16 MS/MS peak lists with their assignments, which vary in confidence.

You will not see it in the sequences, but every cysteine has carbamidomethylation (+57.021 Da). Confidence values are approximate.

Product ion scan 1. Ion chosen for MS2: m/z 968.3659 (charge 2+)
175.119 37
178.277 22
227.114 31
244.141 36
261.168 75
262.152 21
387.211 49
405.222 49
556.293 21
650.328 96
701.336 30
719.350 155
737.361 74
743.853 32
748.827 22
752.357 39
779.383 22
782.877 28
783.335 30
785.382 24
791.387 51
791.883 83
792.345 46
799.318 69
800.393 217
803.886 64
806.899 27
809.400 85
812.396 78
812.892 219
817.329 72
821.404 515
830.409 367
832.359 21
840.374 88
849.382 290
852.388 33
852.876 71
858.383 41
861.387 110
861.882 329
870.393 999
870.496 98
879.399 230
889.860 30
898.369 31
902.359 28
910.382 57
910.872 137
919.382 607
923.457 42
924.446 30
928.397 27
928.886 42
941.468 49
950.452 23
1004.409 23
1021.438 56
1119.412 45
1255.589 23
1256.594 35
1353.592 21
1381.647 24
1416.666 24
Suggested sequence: no reliable match

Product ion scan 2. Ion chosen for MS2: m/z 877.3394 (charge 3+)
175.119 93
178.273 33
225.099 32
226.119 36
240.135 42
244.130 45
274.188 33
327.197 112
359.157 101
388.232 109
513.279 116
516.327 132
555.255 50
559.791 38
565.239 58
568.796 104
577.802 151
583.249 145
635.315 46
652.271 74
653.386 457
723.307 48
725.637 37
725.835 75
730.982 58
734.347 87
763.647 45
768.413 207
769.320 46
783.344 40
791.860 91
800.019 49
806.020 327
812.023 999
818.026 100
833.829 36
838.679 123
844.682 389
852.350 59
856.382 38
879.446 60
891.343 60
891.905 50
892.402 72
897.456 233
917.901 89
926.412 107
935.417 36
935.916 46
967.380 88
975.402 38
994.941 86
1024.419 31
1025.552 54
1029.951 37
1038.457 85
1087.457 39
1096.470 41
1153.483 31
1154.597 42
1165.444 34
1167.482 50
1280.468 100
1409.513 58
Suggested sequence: KDDSHS[Phospho]AEDS[Phospho]EDEKEDHKNVR
Posterior probability: 0.85
Not ruled out: KDDS[Phospho]HSAEDS[Phospho]EDEKEDHKNVR, 0.10
These differ only in where the modification sits.
Molecular formula: C97H154N32O50P2
Explained intensity: 54%
Backbone bonds with an ion: 13 of 20
Order taken from the database: K1-D2, S4-H5, S6-E11
Peak annotations, taking the likeliest candidate: y1 175.119; y2 274.188; y3 388.232; y4 516.327; y5 653.386; y5²⁺ 327.197; y6 768.413; y7 897.456; y8 1025.552; y8²⁺ 513.279; y9 1154.597; y9²⁺ 577.802; y10²⁺ 635.315; b2 244.130; b3 359.157; b5 583.249; y7-H2O 879.446; y9-H2O²⁺ 568.796; y12-H3PO4²⁺ 734.347; y13-H3PO4²⁺ 791.860; y14-H3PO4²⁺ 856.382; y15-H3PO4²⁺ 891.905; y16-H3PO4²⁺ 975.402; b2-H2O 226.119; b5-H2O 565.239; b6-H3PO4 652.271; b7-H3PO4 723.307; b8-H3PO4 852.350; b9-H3PO4 967.380; a5 555.255; prec-H3PO4³⁺ 844.682; SH internal 225.099; y15-H3PO4²⁺ iso1 892.402

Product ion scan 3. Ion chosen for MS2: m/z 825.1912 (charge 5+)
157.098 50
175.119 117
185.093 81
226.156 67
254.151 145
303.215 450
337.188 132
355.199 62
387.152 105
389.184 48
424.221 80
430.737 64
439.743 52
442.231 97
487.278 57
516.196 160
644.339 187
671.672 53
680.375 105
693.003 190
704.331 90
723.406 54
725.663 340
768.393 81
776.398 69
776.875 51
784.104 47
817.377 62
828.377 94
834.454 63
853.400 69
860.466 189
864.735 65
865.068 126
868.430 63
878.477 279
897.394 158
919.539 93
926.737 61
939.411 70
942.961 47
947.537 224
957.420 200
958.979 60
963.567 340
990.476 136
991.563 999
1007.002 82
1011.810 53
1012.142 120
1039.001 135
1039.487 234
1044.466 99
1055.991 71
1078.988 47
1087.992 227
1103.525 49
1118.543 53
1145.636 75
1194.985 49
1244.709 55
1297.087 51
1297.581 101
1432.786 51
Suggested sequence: unknown

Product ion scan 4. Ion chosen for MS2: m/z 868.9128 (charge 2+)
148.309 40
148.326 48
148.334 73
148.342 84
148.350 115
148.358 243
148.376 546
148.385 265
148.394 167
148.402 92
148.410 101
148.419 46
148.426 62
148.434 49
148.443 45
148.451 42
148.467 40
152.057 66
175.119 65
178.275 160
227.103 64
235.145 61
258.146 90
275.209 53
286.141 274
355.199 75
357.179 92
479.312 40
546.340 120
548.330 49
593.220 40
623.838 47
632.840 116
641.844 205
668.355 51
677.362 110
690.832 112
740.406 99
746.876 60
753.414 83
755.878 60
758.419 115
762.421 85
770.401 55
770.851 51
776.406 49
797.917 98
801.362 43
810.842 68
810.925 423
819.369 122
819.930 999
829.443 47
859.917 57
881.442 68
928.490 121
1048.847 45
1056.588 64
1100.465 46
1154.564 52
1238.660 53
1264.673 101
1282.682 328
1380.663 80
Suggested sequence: DGLAPEKTS[Phospho]PDRDKK
Posterior probability: 0.95
Not ruled out: DGLAPEKT[Phospho]SPDRDKK, 0.05
These differ only in where the modification sits.
Molecular formula: C69H118N21O29P
Explained intensity: 45%
Backbone bonds with an ion: 6 of 14
Order taken from the database: D1-L3, P5-E6, K7-S9, P10-D11, R12-D13
Peak annotations, taking the likeliest candidate: y2 275.209; y4 546.340; y6 758.419; y9 1154.564; y11 1380.663; y11²⁺ 690.832; b3 286.141; b4 357.179; y6-H2O 740.406; y8-H3PO4 928.490; y9-H3PO4 1056.588; y11-H3PO4 1282.682; y11-H3PO4²⁺ 641.844; y12-H3PO4²⁺ 677.362; y14-H3PO4²⁺ 762.421; b9-H3PO4 881.442; b14-H3PO4²⁺ 746.876; a3 258.146; prec-H3PO4²⁺ 819.930; prec-H2O²⁺ 859.917; PE internal 227.103; PEK internal 355.199

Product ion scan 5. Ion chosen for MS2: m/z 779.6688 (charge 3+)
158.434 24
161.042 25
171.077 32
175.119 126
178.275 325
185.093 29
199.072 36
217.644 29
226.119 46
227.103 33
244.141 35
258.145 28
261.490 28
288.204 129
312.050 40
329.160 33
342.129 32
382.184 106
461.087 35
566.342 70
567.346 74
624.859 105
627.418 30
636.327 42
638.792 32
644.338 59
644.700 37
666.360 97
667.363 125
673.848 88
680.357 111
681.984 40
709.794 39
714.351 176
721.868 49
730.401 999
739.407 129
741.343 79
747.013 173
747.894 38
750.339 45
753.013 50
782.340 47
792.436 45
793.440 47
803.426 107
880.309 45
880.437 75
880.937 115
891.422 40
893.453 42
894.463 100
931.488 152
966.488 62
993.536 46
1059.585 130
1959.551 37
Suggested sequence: none found

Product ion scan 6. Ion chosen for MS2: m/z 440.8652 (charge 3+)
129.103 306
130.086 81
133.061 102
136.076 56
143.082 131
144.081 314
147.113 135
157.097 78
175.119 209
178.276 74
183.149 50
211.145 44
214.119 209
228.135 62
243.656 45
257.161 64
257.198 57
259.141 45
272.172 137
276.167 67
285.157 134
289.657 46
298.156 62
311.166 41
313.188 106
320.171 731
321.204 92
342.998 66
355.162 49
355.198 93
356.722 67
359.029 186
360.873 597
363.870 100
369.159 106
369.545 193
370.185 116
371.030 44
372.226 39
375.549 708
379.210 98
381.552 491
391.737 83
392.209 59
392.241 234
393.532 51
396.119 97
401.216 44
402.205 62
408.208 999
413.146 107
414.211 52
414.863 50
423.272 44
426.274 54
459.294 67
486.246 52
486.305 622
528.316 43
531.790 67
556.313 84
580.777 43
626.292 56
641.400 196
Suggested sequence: no confident match

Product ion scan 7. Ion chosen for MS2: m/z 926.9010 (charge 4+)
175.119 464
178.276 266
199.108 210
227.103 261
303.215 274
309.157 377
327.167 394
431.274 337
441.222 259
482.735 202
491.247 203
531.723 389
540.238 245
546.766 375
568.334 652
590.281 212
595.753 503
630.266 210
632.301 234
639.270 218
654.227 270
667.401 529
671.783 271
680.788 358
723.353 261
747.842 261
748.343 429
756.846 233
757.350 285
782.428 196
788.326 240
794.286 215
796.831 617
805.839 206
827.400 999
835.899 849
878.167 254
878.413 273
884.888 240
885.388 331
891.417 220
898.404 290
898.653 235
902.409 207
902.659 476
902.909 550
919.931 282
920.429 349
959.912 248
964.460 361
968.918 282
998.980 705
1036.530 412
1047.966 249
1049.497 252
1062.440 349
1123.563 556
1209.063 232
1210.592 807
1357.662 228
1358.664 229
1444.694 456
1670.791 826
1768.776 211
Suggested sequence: RTNS[Phospho]DSALHQSTMTPTQPESFSSGS[Phospho]QDVHQKR
Posterior probability: 0.50
Not ruled out: RT[Phospho]NSDSALHQSTMTPTQPESFSSGS[Phospho]QDVHQKR, 0.30; RTNS[Phospho]DSALHQSTMTPTQPESFSS[Phospho]GSQDVHQKR, 0.10; RT[Phospho]NSDSALHQSTMTPTQPESFSS[Phospho]GSQDVHQKR, 0.05
These differ only in where the modification sits.
Peak annotations, taking the likeliest candidate: y1 175.119; y2 303.215; y3 431.274; y4 568.334; y5 667.401; y6 782.428; y15 1768.776; y15²⁺ 884.888; y18²⁺ 1047.966; b5 654.227; b9 1062.440; b9²⁺ 531.723; b10²⁺ 595.753; b11²⁺ 639.270; b14²⁺ 805.839; b17²⁺ 968.918; y9-H3PO4 1036.530; y10-H3PO4 1123.563; y11-H3PO4 1210.592; y12-H3PO4 1357.662; y13-H3PO4 1444.694; y15-H3PO4 1670.791; y15-H3PO4²⁺ 835.899; y18-H3PO4²⁺ 998.980; y19-H3PO4²⁺ 1049.497; y22-H3PO4²⁺ 1209.063; b4-H3PO4 441.222; b7-H2O 794.286; b8-H3PO4 827.400; b9-H3PO4 964.460; b9-H3PO4²⁺ 482.735; b10-H3PO4²⁺ 546.766; b11-H2O²⁺ 630.266; b12-H2O²⁺ 680.788; b14-H3PO4²⁺ 756.846; b14-H2O²⁺ 796.831; b17-H3PO4²⁺ 919.931; b17-H2O²⁺ 959.912; prec-H3PO4⁴⁺ 902.409; TP internal 199.108; PE internal 227.103; PTQ-H2O internal 309.157; PTQ internal 327.167; b14-H3PO4²⁺ iso1 757.350; y15²⁺ iso1 885.388; prec-H3PO4⁴⁺ iso1 902.659; prec-H3PO4⁴⁺ iso2 902.909; b17-H3PO4²⁺ iso1 920.429; y12-H3PO4 iso1 1358.664

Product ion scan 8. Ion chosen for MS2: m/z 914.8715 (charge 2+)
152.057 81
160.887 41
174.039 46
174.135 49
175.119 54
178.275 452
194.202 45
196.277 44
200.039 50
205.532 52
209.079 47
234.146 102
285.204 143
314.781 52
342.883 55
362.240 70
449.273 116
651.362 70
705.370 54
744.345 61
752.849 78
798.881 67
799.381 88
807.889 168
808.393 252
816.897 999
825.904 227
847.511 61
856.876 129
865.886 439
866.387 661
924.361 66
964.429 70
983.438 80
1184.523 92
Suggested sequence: not identified

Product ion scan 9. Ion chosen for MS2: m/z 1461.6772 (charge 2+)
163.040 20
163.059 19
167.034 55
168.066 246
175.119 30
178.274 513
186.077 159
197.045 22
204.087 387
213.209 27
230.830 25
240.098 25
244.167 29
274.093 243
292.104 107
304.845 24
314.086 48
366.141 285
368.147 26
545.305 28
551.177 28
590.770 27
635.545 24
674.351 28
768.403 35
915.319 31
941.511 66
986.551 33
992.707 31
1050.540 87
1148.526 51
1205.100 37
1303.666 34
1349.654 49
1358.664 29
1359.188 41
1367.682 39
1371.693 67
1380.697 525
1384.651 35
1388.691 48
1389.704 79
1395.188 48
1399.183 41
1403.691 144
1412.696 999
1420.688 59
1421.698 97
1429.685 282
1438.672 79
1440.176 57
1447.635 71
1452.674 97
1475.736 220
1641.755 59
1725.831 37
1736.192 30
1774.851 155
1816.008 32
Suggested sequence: not identified

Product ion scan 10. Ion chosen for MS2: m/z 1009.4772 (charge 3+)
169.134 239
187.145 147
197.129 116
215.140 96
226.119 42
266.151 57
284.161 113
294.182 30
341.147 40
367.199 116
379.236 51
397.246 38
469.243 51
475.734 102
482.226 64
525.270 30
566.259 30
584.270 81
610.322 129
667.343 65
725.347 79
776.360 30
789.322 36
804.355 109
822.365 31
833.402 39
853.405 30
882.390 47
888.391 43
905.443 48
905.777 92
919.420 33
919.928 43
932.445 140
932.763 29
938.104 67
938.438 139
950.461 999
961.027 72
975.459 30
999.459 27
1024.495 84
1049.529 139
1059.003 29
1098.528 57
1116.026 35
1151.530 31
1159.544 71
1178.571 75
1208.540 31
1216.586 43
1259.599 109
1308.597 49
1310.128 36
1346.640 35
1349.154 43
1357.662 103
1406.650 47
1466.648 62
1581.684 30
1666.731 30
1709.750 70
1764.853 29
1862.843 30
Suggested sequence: LTPVSLSNS[Phospho]PIKGADCQEVPQDKDGYK
Posterior probability: 0.98
Molecular formula: C126H205N34O48PS
Explained intensity: 70%
Backbone bonds with an ion: 15 of 26
Order taken from the database: L1-T2, P3-V4, S5-L6, S7-S9, P10-I11, G13-A14, D15-Q17, G25-K27
Peak annotations: y3 367.199; y4 482.226; y5 610.322; y6 725.347; y7 853.405; y8 950.461; y8²⁺ 475.734; y9 1049.529; y9²⁺ 525.270; y10 1178.571; y13 1581.684; y15 1709.750; y16²⁺ 919.420; y18²⁺ 1024.495; y21²⁺ 1208.540; y23²⁺ 1308.597; y25²⁺ 1406.650; y25³⁺ 938.104; b2 215.140; y8-H2O 932.445; y19-H3PO4²⁺ 1059.003; y20-H3PO4²⁺ 1116.026; y21-H3PO4²⁺ 1159.544; y23-H3PO4²⁺ 1259.599; b2-H2O 197.129; b3-H2O 294.182; a2 187.145; PQ internal 226.119; PVS-H2O internal 266.151; PVS internal 284.161; PQD internal 341.147; PVSL internal 397.246; PQDK internal 469.243; PQDKD internal 584.270; y16²⁺ iso1 919.928; y25³⁺ iso1 938.438

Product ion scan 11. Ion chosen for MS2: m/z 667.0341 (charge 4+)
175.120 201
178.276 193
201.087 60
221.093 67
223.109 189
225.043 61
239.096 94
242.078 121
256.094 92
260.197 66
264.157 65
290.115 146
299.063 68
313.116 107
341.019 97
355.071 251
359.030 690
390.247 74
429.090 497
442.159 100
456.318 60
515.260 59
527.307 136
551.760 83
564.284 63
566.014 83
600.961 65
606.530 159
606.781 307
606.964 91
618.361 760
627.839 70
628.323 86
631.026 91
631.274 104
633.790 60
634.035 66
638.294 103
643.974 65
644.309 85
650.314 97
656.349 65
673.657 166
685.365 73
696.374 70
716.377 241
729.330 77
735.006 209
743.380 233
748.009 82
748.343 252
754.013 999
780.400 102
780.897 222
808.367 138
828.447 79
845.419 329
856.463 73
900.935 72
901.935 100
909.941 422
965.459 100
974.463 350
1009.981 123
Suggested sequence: GS[Phospho]YGSDAEEEEYRQQLSEHSKR
Posterior probability: 0.75
Not ruled out: GSYGS[Phospho]DAEEEEYRQQLSEHSKR, 0.20
These differ only in where the modification sits.
Peak annotations, taking the likeliest candidate: y1 175.120; y3 390.247; y4 527.307; y4²⁺ 264.157; y5 656.349; y6 743.380; y7 856.463; y11²⁺ 716.377; y12²⁺ 780.897; y13²⁺ 845.419; y14²⁺ 909.941; y14³⁺ 606.964; y15²⁺ 974.463; y16²⁺ 1009.981; y16³⁺ 673.657; y14-H2O²⁺ 900.935; y15-H2O²⁺ 965.459; b3-H3PO4 290.115

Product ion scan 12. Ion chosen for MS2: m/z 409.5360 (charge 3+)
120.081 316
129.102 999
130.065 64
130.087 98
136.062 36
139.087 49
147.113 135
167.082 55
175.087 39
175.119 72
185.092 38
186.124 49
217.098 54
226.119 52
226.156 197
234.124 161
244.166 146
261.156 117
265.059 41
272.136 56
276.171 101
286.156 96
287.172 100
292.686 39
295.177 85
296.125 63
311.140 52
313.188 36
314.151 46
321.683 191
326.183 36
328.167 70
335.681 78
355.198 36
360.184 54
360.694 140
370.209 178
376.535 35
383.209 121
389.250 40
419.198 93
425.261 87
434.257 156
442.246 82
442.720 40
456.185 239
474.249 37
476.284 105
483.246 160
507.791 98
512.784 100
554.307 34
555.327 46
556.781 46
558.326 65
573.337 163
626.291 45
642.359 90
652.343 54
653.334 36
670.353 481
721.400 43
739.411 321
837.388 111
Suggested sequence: NFKPS[Phospho]PSKNK
Posterior probability: 0.99
Molecular formula: C51H84N15O18P
Explained intensity: 54%
Backbone bonds with an ion: 8 of 9
Order taken from the database: P4-S5
Peak annotations: y1 147.113; y2 261.156; y3 389.250; y4 476.284; y5 573.337; y5²⁺ 287.172; y7 837.388; y7²⁺ 419.198; y8²⁺ 483.246; y9²⁺ 556.781; y1-H2O 129.102; y1-NH3 130.087; y5-H2O 555.327; y6-H3PO4 642.359; y6-H3PO4²⁺ 321.683; y7-H3PO4 739.411; y7-H3PO4²⁺ 370.209; y8-H3PO4²⁺ 434.257; y9-H3PO4²⁺ 507.791; a2 234.124; PSK-H2O internal 295.177; PSK internal 313.188; imm. F 120.081

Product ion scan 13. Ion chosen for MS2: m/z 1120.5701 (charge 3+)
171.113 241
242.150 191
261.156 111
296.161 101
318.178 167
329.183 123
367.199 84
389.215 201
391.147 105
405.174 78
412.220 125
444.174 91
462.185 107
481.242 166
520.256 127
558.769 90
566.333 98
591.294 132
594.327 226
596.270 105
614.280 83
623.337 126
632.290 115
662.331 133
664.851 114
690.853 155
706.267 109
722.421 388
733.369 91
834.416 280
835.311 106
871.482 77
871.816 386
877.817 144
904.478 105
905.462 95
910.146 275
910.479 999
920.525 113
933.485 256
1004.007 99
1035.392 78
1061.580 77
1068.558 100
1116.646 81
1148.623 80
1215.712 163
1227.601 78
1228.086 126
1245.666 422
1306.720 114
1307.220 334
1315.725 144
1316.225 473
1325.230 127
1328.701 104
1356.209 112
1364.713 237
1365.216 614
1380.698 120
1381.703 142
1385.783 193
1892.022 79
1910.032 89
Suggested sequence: GIASTSDPPTANIKPTPVVST[Phospho]PSKVTAAAMAGNK
Posterior probability: 0.85
Not ruled out: GIASTSDPPTANIKPT[Phospho]PVVSTPSKVTAAAMAGNK, 0.05; GIASTSDPPTANIKPTPVVS[Phospho]TPSKVTAAAMAGNK, 0.05
These differ only in where the modification sits.
Molecular formula: C141H240N39O51PS
Explained intensity: 47%
Backbone bonds with an ion: 17 of 33
Order taken from the database: G1-I2, T5-D7, P8-K14, P15-T21, N33-K34
Peak annotations, taking the likeliest candidate: y2 261.156; y3 318.178; y4 389.215; y5 520.256; y6 591.294; y7 662.331; y8 733.369; y9 834.416; y10 933.485; y11 1061.580; y12 1148.623; y13 1245.666; y13²⁺ 623.337; y20²⁺ 1004.007; y27²⁺ 1364.713; b2 171.113; b3 242.150; b4 329.183; b7 632.290; y14-H3PO4 1328.701; y14-H3PO4²⁺ 664.851; y27-H3PO4²⁺ 1315.725; y27-NH3²⁺ 1356.209; b5-H2O 412.220; b7-H2O 614.280; PPT internal 296.161; PPTA internal 367.199; STSD internal 391.147; PPTAN internal 481.242; PPTANI internal 594.327; y27²⁺ iso1 1365.216

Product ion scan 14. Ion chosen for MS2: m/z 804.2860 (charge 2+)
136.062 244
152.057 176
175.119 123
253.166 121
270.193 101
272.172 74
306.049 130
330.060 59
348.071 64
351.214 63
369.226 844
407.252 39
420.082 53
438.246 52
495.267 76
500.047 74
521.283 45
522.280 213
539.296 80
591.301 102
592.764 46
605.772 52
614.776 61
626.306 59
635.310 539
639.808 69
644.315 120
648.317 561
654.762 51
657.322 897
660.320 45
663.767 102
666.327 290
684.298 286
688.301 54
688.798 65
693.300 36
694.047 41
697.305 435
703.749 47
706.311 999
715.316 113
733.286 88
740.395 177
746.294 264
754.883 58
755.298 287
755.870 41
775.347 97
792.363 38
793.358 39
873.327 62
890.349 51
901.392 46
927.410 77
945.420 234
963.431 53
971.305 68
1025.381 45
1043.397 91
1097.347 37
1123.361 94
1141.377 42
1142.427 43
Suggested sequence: IRHDS[Phospho]S[Phospho]DTS[Phospho]PPR
Posterior probability: 0.95
Molecular formula: C55H93N20O30P3
Explained intensity: 23%
Backbone bonds with an ion: 7 of 11
Order taken from the database: I1-R2, S5-D7, T8-S9
Peak annotations: y1 175.119; y2 272.172; y3 369.226; b2 270.193; b3 407.252; b4 522.280; b7 971.305; y3-H2O 351.214; y4-H3PO4 438.246; y5-H3PO4 539.296; b2-NH3 253.166; b5-H3PO4 591.301; b7-H3PO4 873.327; b9-H3PO4 1141.377; prec-H3PO4²⁺ 755.298

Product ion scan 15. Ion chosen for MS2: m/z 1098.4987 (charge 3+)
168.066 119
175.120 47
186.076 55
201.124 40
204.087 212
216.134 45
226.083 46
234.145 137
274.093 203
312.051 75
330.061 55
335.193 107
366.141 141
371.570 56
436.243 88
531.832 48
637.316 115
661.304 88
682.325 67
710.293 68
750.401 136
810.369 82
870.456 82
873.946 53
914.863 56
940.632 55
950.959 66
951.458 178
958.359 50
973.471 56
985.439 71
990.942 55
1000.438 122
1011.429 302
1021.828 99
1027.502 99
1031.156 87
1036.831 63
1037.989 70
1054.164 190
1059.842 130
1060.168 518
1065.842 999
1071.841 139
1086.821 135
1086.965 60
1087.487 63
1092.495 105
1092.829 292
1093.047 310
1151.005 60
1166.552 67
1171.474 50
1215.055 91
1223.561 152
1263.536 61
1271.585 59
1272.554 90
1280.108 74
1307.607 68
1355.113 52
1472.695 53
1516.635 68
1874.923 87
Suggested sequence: no reliable match

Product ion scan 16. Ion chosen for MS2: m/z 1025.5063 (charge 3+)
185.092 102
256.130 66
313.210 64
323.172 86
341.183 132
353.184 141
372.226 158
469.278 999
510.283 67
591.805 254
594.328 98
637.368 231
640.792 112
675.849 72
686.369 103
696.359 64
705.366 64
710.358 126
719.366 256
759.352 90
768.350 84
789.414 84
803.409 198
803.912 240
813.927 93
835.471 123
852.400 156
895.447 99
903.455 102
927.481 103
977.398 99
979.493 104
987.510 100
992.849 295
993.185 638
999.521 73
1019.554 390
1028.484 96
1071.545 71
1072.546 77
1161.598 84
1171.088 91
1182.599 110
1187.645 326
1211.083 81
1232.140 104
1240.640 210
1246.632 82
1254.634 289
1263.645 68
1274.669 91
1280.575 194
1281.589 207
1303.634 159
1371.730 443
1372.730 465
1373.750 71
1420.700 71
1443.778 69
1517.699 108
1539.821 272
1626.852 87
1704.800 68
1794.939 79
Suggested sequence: unassigned

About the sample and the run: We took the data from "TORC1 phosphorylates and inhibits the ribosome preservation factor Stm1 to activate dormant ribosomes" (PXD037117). Species listed for the study: Saccharomyces cerevisiae and Homo sapiens. MS/MS acquired on Orbitrap Fusion Lumos.